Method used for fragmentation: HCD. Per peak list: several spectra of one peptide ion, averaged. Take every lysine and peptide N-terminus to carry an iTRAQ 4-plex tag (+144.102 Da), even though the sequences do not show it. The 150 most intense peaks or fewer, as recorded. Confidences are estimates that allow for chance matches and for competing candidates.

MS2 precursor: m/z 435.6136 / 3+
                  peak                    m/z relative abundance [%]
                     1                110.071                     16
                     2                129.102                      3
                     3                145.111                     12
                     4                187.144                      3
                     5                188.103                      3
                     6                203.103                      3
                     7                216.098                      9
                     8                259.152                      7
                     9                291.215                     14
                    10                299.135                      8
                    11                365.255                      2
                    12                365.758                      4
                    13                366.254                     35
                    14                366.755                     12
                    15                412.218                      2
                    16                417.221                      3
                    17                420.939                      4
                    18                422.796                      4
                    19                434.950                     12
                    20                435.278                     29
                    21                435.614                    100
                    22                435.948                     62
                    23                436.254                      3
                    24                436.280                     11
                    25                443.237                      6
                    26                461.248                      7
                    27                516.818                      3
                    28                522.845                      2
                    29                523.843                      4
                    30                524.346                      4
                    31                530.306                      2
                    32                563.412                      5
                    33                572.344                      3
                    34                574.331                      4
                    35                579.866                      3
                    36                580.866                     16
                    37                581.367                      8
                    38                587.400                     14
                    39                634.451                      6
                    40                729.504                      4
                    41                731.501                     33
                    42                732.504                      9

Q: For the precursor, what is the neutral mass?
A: Mass (neutral) 1303.819 Da, computed as (m/z − 1.00728) × 3.

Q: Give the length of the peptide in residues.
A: Peptide length = 8 residues.

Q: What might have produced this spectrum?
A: NTTIPAKK
Conf.: confident
Close rivals: none in contention

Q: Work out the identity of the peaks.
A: whole tag = 145.111; int(TT) = 203.103; b1 = 259.152; y1 = 291.215; y4 2+ = 366.254; y4 2+ isotope = 366.755; y5 2+ = 422.796; precursor 3+ = 435.614; precursor 3+ isotope = 435.948; precursor 3+ 2nd isotope = 436.280; b3-H2O = 443.237; b3 = 461.248; y7 2+ = 523.843; y7 2+ isotope = 524.346; y2 = 563.412; b4 = 574.331; y3 = 634.451; y4 = 731.501; y4 isotope = 732.504